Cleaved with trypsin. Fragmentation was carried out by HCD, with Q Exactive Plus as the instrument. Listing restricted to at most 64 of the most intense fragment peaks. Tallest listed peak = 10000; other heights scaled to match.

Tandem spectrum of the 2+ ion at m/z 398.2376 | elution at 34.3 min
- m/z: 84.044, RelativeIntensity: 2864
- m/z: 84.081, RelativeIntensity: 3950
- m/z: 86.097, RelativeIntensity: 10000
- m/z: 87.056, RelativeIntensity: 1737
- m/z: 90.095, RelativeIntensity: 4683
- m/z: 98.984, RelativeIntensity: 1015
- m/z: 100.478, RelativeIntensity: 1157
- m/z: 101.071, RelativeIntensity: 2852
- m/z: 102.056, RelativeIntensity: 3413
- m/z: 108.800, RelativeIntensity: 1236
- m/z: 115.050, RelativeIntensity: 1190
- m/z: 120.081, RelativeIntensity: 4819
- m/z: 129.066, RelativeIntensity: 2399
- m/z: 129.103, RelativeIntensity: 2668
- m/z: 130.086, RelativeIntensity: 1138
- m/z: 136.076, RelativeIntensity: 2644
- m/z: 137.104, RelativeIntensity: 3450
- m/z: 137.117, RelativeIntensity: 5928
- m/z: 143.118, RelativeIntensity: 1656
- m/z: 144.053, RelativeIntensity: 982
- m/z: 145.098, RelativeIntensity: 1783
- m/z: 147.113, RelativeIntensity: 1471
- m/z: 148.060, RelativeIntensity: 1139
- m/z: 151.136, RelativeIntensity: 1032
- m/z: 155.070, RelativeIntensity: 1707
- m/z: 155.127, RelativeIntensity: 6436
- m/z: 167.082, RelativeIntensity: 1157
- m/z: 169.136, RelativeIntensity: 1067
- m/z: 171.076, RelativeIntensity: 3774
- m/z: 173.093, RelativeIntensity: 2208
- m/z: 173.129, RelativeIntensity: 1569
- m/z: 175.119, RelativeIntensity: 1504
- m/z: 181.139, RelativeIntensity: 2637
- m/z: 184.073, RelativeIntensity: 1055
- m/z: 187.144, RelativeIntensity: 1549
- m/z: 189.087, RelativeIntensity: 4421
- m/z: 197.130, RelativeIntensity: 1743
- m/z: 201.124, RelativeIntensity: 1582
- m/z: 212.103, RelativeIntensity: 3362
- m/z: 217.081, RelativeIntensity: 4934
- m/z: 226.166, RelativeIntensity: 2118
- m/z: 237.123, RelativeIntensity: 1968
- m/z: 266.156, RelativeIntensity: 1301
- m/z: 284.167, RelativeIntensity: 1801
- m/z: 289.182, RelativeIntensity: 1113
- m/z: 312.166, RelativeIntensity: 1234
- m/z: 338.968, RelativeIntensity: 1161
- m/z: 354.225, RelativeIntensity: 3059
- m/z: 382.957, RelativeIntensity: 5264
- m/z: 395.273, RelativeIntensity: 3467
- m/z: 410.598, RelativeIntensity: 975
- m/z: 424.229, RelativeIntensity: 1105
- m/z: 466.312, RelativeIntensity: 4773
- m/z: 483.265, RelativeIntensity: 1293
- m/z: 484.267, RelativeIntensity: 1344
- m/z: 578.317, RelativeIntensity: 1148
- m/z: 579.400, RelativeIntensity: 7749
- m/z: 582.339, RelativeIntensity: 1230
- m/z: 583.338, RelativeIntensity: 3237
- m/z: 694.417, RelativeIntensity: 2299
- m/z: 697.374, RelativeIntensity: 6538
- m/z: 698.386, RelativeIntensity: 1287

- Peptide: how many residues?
  7 residues.

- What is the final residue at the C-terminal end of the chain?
  R = arginine.

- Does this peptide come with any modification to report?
  Yes, this peptide has a heavy SILAC label on R7.

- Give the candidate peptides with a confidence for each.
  {"TDLATLR(+6.02)": 0.99}

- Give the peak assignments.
  86.097 -> imm(L/I); 181.139 -> y1; 189.087 -> a2; 217.081 -> b2; 395.273 -> y3; 466.312 -> y4; 579.400 -> y5; 694.417 -> y6